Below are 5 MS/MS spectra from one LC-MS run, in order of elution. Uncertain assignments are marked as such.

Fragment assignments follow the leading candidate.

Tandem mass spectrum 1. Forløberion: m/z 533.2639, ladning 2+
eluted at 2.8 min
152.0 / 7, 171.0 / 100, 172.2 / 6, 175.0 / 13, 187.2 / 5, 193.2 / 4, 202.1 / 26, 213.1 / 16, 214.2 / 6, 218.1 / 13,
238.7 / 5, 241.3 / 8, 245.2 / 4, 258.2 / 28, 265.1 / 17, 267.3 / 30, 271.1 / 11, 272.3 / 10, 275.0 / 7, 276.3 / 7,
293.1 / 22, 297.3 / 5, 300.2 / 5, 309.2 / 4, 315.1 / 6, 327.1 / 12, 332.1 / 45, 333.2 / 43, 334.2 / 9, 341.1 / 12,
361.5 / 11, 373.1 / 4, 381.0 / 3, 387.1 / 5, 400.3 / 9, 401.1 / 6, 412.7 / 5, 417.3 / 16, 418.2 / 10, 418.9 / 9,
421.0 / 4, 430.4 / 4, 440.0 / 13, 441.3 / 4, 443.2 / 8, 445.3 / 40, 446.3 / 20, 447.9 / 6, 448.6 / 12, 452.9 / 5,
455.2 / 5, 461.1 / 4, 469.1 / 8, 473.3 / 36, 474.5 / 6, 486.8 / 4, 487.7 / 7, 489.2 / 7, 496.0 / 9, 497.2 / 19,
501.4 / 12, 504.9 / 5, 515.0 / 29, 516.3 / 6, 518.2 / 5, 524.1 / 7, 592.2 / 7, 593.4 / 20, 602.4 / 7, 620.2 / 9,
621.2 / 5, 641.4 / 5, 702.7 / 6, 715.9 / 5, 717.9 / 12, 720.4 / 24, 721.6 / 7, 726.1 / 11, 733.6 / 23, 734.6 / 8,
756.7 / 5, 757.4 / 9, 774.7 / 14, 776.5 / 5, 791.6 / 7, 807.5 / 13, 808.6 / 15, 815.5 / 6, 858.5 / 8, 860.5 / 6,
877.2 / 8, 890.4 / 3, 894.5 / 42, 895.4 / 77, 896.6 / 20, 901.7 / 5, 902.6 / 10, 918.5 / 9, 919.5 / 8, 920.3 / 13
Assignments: 276.3 = y2, 333.2 = y3, 446.3 = y4, 593.4 = y5, 361.5 = y6²⁺, 808.6 = y7, 895.4 = y8, 171.0 = b2, 258.2 = b3, 473.3 = b5, 620.2 = b6, 327.1 = b4-H2O, 455.2 = b5-H2O, 474.5 = b5 isotope, 621.2 = b6 isotope, 896.6 = y8 isotope
First choice: AVSSQM(+15.99)IGQ(+0.98)K
Est. probability: 0.85
Other contenders: AVSSQM(+15.99)IGQK with an M+1 precursor (0.05)
Either deamidation, or the instrument picked a heavier isotope.
PTMs: oxidation on M6 and deamidation on Q9 | Species: Mus musculus

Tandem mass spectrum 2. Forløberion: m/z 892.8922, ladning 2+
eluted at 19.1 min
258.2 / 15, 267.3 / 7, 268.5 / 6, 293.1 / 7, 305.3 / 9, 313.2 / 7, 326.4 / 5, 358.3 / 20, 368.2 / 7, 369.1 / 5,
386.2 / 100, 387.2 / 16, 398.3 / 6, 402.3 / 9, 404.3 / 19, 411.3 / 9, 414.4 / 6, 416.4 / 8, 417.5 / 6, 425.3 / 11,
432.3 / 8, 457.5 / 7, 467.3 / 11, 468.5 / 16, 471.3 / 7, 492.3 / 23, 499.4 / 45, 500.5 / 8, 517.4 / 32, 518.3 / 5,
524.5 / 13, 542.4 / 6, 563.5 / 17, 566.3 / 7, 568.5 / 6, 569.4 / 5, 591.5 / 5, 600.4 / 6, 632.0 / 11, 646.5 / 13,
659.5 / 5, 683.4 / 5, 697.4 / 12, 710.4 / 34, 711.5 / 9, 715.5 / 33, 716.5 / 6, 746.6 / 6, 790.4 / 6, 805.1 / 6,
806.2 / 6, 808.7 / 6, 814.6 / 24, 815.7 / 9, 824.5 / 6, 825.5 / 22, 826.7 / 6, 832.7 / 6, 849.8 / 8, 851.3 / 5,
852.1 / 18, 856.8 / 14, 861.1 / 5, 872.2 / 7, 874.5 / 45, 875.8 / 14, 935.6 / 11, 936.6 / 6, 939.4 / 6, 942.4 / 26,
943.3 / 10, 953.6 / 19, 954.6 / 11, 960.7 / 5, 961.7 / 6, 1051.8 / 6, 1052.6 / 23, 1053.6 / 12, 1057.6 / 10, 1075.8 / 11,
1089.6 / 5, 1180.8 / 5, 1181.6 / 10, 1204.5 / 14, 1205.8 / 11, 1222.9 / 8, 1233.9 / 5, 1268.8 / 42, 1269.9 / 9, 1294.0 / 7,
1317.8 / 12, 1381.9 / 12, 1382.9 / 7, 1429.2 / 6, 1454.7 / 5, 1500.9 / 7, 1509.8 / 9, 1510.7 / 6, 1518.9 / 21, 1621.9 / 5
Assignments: 492.3 = y4, 563.5 = y5, 710.4 = y6, 825.5 = y7, 953.6 = y8, 1052.6 = y9, 1181.6 = y10, 591.5 = y10²⁺, 1268.8 = y11, 1381.9 = y12, 1518.9 = y13, 267.3 = b2, 404.3 = b3, 517.4 = b4, 832.7 = b7, 960.7 = b8, 1509.8 = b13, 935.6 = y8-H2O, 468.5 = y8-H2O²⁺, 1500.9 = y13-H2O, 386.2 = b3-H2O, 499.4 = b4-H2O, 715.5 = b6-H2O, 814.6 = b7-H2O, 1057.6 = b9-H2O, 1621.9 = b14-NH3, 387.2 = b3-H2O isotope, 500.5 = b4-H2O isotope, 518.3 = b4 isotope, 711.5 = y6 isotope, 815.7 = b7-H2O isotope, 826.7 = y7 isotope, 954.6 = y8 isotope, 1053.6 = y9 isotope, 1269.9 = y11 isotope, 1382.9 = y12 isotope, 1510.7 = b13 isotope
First choice: EHHLSEVQN(+0.98)M(+15.99)ASEEK
Est. probability: 0.85
Other contenders: EHHLSEVQ(+0.98)NM(+15.99)ASEEK (0.15)
Too few site-determining ions to place the modification firmly.
PTMs: deamidation on N9 and oxidation on M10 | Species: Mus musculus

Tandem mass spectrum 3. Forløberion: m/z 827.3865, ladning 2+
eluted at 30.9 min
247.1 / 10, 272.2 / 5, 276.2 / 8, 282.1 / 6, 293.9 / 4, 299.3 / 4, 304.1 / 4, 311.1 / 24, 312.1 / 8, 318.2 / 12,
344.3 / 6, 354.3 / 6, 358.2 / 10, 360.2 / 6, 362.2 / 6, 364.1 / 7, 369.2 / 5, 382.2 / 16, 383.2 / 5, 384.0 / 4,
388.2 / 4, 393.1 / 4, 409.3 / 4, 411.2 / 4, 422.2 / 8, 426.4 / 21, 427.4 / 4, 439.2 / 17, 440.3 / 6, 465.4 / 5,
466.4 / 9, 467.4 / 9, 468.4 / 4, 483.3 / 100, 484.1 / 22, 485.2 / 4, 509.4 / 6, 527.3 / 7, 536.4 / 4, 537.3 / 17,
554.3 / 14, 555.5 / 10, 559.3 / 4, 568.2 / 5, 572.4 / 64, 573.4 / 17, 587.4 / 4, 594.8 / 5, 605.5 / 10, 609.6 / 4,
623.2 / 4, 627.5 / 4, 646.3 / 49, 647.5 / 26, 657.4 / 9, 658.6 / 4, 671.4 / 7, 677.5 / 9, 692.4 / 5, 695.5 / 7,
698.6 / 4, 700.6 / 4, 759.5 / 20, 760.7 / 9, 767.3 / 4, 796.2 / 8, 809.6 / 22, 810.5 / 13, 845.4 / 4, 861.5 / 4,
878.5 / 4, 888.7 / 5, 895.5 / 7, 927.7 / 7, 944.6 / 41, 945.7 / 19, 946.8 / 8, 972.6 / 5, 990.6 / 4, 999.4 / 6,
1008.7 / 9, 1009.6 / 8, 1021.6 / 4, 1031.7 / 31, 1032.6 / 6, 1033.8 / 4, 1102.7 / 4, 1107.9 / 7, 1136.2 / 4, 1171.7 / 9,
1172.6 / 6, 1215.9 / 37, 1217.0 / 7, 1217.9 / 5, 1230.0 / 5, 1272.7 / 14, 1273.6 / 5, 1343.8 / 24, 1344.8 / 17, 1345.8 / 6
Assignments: 272.2 = y2, 426.4 = y4, 483.3 = y5, 646.3 = y6, 759.5 = y7, 944.6 = y9, 1031.7 = y10, 1215.9 = y12, 1272.7 = y13, 1343.8 = y14, 311.1 = b2, 382.2 = b3, 439.2 = b4, 536.4 = b5, 623.2 = b6, 767.3 = b8, 895.5 = b9, 1171.7 = b11, 409.3 = y4-NH3, 465.4 = y5-H2O, 364.1 = b3-H2O, 692.4 = b7-H2O, 354.3 = a3, 411.2 = a4, 383.2 = b3 isotope, 427.4 = y4 isotope, 440.3 = b4 isotope, 484.1 = y5 isotope, 760.7 = y7 isotope, 945.7 = y9 isotope, 1032.6 = y10 isotope, 1172.6 = b11 isotope, 1217.0 = y12 isotope, 1273.6 = y13 isotope, 1344.8 = y14 isotope
First choice: YM(+15.99)AGPSSGQIYGPGPR
Est. probability: 0.99
PTMs: oxidation on M2 | Species: Mus musculus

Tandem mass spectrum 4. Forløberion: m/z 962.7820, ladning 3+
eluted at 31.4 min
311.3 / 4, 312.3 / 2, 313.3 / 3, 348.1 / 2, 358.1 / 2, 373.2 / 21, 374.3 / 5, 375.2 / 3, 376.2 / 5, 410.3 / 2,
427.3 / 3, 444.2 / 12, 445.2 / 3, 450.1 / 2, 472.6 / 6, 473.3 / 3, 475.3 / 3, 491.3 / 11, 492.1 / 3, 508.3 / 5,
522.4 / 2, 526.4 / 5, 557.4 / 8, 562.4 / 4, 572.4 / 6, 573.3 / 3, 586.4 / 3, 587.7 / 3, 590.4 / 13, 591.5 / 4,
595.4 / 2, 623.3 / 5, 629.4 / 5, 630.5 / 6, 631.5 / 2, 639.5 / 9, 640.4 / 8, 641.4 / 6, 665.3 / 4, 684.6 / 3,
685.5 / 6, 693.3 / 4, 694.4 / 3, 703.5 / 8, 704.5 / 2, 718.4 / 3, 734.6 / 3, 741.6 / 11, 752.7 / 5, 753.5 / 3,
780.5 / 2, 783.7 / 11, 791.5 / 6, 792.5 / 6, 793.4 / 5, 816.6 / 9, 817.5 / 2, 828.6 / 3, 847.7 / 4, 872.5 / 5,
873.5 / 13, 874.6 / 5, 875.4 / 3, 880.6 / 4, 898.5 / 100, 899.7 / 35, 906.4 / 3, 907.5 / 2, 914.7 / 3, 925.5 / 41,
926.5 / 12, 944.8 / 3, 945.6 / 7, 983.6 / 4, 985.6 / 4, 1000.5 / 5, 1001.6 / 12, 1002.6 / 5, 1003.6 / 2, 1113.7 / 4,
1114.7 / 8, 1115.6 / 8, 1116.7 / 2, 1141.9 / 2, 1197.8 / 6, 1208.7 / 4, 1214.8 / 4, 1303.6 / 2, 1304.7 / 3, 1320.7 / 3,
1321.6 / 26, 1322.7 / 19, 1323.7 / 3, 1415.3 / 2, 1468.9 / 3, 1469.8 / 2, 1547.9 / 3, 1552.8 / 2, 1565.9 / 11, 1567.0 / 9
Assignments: 373.2 = y3, 557.4 = y5, 741.6 = y7, 828.6 = y8, 925.5 = y9, 1197.8 = y13, 1468.9 = y16, 1565.9 = y17, 783.7 = y17²⁺, 526.4 = b5, 1208.7 = b11, 1321.6 = b12, 1303.6 = b12-H2O, 1304.7 = b12-NH3, 374.3 = y3 isotope, 926.5 = y9 isotope, 1322.7 = b12 isotope, 1469.8 = y16 isotope, 1567.0 = y17 isotope
First choice: SN(+0.98)HADNPTNQQLPPSSGGSAPSPSPSPTR
Est. probability: 0.35
Other contenders: SNHADN(+0.98)PTNQQLPPSSGGSAPSPSPSPTR (0.20); SNHADNPTN(+0.98)QQLPPSSGGSAPSPSPSPTR (0.10); SNHADNPTNQ(+0.98)QLPPSSGGSAPSPSPSPTR (0.10); another sequence or form (0.25)
Too few site-determining ions to place the modification firmly.

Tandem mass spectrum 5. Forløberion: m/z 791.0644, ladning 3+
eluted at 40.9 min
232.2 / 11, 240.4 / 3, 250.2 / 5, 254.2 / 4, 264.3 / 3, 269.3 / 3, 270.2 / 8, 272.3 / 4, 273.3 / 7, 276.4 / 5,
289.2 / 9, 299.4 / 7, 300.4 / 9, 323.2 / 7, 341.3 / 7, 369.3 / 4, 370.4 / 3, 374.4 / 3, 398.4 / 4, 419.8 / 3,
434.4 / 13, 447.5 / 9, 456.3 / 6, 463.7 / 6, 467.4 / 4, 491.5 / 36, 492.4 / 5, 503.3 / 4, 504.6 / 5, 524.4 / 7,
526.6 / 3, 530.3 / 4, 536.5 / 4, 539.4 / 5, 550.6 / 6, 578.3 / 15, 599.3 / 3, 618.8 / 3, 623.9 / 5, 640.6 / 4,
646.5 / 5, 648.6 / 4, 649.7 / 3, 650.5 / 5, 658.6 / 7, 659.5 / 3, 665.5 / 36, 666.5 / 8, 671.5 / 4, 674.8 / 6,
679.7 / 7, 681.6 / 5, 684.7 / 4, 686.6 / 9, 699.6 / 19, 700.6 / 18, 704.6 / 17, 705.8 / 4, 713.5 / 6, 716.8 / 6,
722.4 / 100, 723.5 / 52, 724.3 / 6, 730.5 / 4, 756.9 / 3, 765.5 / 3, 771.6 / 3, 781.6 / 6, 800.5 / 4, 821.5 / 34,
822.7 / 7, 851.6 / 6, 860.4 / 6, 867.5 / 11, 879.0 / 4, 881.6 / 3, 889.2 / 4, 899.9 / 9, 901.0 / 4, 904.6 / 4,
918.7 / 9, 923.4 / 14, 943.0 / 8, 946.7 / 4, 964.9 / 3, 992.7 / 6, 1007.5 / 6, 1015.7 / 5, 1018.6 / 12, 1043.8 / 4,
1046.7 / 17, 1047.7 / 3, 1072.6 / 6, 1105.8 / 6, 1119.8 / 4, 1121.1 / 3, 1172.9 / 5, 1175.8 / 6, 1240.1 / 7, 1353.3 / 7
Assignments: 232.2 = y2, 434.4 = y4, 491.5 = y5, 578.3 = y6, 665.5 = y7, 722.4 = y8, 821.5 = y9, 503.3 = b5, 699.6 = b7, 899.9 = b9, 1046.7 = b10, 704.6 = y8-H2O, 904.6 = y10-H2O, 881.6 = b9-H2O, 1018.6 = y11-H2O or a10, 492.4 = y5 isotope, 666.5 = y7 isotope, 723.5 = y8 isotope, 901.0 = b9 isotope, 1047.7 = b10 isotope
First choice: KTTN(+0.98)GPVSLFSTTNTVGSSGTTGR
Est. probability: 0.90
PTMs: deamidation on N4 | Species: Mus musculus

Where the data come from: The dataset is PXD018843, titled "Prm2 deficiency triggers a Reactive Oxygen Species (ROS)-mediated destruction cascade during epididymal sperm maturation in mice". The sample was prepared from Mus musculus. The study asks how loss of protamine 2 causes secondary sperm defects in mice. Epididymal sperm proteomes of Prm2-deficient, heterozygous and wild-type males were compared by label-free quantitative proteomics. Enzymatic digestion was performed using trypsin. Measured on LTQ Orbitrap Elite (CID). Fragment m/z values are accurate only to about 0.5.